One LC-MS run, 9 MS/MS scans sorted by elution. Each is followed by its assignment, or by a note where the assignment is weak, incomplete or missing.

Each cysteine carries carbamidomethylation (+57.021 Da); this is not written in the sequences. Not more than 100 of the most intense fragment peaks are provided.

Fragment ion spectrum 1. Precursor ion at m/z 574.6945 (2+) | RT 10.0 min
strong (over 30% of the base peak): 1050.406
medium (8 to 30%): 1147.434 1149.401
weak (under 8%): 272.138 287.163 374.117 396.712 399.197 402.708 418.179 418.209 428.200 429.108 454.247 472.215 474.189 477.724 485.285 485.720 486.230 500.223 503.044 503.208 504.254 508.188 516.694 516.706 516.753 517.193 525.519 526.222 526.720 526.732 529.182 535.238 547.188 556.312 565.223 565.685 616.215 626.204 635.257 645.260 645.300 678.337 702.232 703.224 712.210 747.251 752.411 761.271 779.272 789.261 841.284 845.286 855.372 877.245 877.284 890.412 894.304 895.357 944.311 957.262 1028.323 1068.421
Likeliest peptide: RDYS[+79.9663]Y[+79.9663]ER - moderate
Fragment assignments:
y3 +Y[+79.9663]ER 547.188
y5 +YS[+79.9663] 877.245
b2 +RD 272.138
y3-H2O 529.182
y4-H3PO4 616.215
y5-H3PO4 779.272
y6-H3PO4 894.304
b3-NH3 418.179
b5-H3PO4 747.251
precursor-H2O^2 565.685

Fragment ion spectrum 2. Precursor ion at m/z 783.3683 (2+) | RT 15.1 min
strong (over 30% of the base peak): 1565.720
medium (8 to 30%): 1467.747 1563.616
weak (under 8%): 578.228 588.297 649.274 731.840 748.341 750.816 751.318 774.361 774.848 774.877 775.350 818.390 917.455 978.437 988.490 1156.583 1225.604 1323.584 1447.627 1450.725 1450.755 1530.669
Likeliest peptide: NKS[+79.9663]PAAVTEPETNK - strong
Fragment assignments:
y5 588.297
y7 +TE 818.390
y8 +V 917.455
y9 +A 988.490
y11 +PA 1156.583
y12 +S[+79.9663] 1323.584
b5 578.228
b6 +A 649.274
b7 +V 748.341
b9 +TE 978.437
y12-H3PO4 1225.604
precursor-H2O^2 774.361
precursor-NH3^2 774.848
precursor 1565.720
precursor-NH3^2 13C 775.350

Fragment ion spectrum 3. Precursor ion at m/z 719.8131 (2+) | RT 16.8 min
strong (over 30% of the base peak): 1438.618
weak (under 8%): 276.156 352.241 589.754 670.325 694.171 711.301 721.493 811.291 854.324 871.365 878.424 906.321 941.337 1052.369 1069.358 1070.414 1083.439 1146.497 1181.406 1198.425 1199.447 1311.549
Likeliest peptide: KLQEEY[+79.9663]YEEK - strong
Fragment assignments:
y2 +EK 276.156
y5 +Y[+79.9663]YE 811.291
y7 +EE 1069.358
b6 871.365
y7-NH3 1052.369
b3-H2O 352.241
b6-NH3 854.324
precursor-NH3^2 711.301
precursor 1438.618

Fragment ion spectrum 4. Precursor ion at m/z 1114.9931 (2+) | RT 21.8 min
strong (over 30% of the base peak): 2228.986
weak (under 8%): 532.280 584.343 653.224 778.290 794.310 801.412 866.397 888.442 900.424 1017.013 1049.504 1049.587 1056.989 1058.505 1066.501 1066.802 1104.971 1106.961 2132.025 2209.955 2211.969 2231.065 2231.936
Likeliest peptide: NSSS[+79.9663]PVAATPASVNTT[+79.9663]PDKPK - very weak; or NS[+79.9663]SSPVAATPASVNTT[+79.9663]PDKPK - very weak; or NSS[+79.9663]SPVAATPASVNTT[+79.9663]PDKPK - very weak; or NSSS[+79.9663]PVAATPASVNT[+79.9663]TPDKPK - very weak
Fragment assignments (first sequence):
y5 584.343
y7 +TT[+79.9663] 866.397
b8 794.310
precursor 2228.986

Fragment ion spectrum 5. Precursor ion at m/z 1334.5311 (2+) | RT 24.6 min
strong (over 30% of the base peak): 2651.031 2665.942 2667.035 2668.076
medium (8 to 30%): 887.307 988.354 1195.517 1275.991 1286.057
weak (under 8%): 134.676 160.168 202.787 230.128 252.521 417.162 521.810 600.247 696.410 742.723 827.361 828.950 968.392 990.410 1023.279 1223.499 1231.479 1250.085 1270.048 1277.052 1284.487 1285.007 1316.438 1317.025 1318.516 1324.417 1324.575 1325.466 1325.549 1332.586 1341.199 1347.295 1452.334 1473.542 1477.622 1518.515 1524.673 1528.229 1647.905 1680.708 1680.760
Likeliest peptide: [-17.0265]-QLQEDQENNLQDNQTSNSS[+79.9663]PCR - weak; or [-17.0265]-QLQEDQENNLQDNQTSNS[+79.9663]SPCR - very weak
Fragment assignments (first sequence):
y7 887.307
y8 +T 988.354
y12 1473.542
b8 968.392
b10 +NL 1195.517
b14 1680.708

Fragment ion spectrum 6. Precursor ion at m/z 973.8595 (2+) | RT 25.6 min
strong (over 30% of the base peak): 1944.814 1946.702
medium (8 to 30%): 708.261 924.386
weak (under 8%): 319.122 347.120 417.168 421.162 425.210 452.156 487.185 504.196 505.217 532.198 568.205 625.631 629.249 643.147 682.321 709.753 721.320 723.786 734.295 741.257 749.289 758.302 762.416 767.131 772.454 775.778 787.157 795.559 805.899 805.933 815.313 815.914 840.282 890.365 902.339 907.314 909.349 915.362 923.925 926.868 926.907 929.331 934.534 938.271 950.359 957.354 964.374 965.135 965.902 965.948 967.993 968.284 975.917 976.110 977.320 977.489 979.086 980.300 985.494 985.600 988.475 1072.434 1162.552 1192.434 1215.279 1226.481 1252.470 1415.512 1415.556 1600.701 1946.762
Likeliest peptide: CWGQPEGPY[+79.9663]ACPECR - strong
Fragment assignments:
y11 1415.512
y11^2 708.261
b2 +CW 347.120
b4 +GQ 532.198
b5 +P 629.249
b6 +E 758.302
b7 +G 815.313
b6-NH3 741.257
a2 319.122
precursor 1946.702

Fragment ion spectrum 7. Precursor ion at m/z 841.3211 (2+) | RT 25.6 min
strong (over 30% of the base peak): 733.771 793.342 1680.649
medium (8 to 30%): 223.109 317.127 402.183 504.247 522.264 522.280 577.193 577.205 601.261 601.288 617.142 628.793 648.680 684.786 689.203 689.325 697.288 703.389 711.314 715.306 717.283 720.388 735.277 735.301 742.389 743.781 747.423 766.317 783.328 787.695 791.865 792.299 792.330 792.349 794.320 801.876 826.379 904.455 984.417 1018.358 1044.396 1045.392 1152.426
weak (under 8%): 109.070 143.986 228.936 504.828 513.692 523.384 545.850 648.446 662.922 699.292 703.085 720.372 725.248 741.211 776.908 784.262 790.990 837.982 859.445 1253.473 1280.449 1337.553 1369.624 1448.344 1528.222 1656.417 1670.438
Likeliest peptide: SQWES[+79.9663]PS[+79.9663]PTPSYR - strong
Fragment assignments:
y4 522.264
y6 +PT 720.372
y8 +PS[+79.9663] 984.417
y10 +ES[+79.9663] 1280.449
y11^2 +W 733.771
b3 +SQW 402.183
y4-H2O 504.247
y11-H3PO4^2 684.786
y11-NH3^2 725.248
b6-H3PO4 697.288
precursor-H3PO4^2 792.330

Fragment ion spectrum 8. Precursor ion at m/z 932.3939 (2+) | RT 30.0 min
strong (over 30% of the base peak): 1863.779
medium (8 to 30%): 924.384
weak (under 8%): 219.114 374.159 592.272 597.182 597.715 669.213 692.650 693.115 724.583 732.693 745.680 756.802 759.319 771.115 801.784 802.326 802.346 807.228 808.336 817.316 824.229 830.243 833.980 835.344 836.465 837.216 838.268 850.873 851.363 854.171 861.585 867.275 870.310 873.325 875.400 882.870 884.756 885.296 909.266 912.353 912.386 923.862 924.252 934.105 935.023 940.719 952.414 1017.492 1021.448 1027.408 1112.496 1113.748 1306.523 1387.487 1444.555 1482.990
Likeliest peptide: YVSQNCVTS[+79.9663]PMNIDR - strong
Fragment assignments:
y7 912.353
y9 +VT 1112.496
y14^2 850.873
b5 592.272
b7 +CV 851.363
b8 +T 952.414
b9-H3PO4 1021.448
b12-NH3 1444.555
precursor-NH3^2 923.862
precursor 1863.779

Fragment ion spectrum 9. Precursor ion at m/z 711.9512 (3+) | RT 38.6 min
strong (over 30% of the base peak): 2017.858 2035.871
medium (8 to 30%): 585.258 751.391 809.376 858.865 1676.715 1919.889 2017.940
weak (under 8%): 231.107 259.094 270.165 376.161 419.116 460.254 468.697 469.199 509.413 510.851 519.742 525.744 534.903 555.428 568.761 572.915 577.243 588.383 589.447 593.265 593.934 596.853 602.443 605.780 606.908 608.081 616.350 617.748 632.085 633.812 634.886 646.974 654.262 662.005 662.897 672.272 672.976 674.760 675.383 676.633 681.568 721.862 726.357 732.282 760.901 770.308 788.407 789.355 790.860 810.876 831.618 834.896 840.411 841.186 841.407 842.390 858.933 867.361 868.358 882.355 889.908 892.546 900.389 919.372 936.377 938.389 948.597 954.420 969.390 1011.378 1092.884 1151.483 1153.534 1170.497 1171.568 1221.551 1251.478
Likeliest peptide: EECPRPMSIS[+79.9663]PPDFS[+79.9663]PK - strong
Fragment assignments:
y6 770.308
y7 +P 867.361
y10^2 +SIS[+79.9663] 617.748
y15^2 938.389
b2 +EE 259.094
b3 +C 419.116
b5 +PR 672.272
y4-H3PO4 460.254
y8-H3PO4 936.377
y8-H3PO4^2 468.697
y10-H3PO4^2 568.761
y11-NH3^2 674.760
y14-H3PO4^2 809.376
b5-H2O 654.262
b6-H2O^2 376.161
b7-H2O 882.355
b8-H2O 969.390
b10-H3PO4^2 585.258

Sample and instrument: Sample source (organism): Homo sapiens. HEK293T cells expressing GFP-fused SRC kinase domain variants were compared with GFP-only control cells. Phosphopeptides were enriched and analysed by phosphoproteomics to study the effects of the variants. Sample conditions: strain: HEK293T; material: cell lysate; extract: TiO2 phosphopeptide enrichment. The enzyme used for digestion was trypsin.